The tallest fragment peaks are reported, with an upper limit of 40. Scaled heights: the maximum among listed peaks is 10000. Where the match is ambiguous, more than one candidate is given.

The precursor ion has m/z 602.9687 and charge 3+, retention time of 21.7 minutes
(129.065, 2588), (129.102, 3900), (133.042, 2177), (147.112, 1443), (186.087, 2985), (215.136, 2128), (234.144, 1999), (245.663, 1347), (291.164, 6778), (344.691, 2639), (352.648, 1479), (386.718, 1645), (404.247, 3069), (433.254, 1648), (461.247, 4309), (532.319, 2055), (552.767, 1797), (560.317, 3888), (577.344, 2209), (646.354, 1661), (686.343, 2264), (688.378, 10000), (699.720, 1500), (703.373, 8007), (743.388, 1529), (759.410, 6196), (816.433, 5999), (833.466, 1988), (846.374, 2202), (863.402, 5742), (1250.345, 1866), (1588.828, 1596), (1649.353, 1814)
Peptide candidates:
- (pyro)-EIVHVQAGQC(cam)GNQIGSK (75%)
Matched peaks:
mz,ion
147.112,y1+
234.144,y2+
291.164,y3+
404.247,y4+
646.354,y6+
703.373,y7+
863.402,y8+
461.247,b4+
560.317,b5+
688.378,b6+
344.691,b6++
759.410,b7+
816.433,b8+
552.767,b10++
129.102,y1-H2O+
686.343,y7-NH3+
846.374,y8-NH3+
433.254,a4+
532.319,a5+
129.065,internal AG
186.087,internal GQ
133.042,imm(C(cam))

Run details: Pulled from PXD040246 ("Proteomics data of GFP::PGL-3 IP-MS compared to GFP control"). The biological material was derived from Caenorhabditis elegans. Conditions of this sample: material: embryos; treatment: heat stress (26 °C); extract: GFP-Trap immunoprecipitation. Enzyme used for proteolysis: trypsin. Mass spectrometer: Orbitrap Exploris 480. Fragmentation method: HCD.